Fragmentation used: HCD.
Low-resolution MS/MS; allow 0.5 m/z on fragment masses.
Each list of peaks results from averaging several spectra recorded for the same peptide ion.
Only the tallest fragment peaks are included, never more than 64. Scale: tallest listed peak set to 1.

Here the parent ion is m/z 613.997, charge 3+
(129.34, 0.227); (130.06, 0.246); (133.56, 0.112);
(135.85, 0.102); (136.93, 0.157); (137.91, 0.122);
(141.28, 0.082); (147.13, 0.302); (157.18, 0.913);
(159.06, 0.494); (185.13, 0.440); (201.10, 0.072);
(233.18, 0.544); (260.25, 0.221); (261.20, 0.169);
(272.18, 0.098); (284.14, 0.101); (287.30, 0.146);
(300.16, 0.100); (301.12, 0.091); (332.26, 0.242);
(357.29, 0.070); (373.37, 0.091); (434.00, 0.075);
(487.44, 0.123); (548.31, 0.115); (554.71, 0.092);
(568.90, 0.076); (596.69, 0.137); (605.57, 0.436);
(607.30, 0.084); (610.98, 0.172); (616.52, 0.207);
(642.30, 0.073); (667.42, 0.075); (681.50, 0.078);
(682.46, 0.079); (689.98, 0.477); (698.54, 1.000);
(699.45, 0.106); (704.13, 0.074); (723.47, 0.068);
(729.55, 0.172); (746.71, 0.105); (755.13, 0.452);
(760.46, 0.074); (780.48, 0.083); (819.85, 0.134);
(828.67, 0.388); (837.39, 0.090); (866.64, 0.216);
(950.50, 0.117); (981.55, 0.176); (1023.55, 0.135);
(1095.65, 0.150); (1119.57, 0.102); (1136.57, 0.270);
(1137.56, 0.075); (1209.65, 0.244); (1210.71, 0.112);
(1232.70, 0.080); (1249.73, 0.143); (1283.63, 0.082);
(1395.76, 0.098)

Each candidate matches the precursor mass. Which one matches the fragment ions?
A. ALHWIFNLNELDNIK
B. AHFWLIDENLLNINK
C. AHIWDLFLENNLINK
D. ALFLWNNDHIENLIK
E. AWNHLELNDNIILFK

Choice D (ALFLWNNDHIENLIK). Matched b and y ion counts: 4 for A, 5 for B, 4 for C, 19 for D and 2 for E.

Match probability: 99%
Peaks accounted for: 147.13 [y1]; 260.25 [y2]; 373.37 [y3]; 487.44 [y4]; 616.52 [y5]; 729.55 [y6]; 866.64 [y7]; 434.00 [y7++]; 981.55 [y8]; 1095.65 [y9]; 548.31 [y9++]; 1209.65 [y10]; 605.57 [y10++]; 1395.76 [y11]; 698.54 [y11++]; 755.13 [y12++]; 828.67 [y13++]; 185.13 [b2]; 332.26 [b3]; 157.18 [a2]; 159.06 [imm(W)]; 1210.71 [y10 isotope]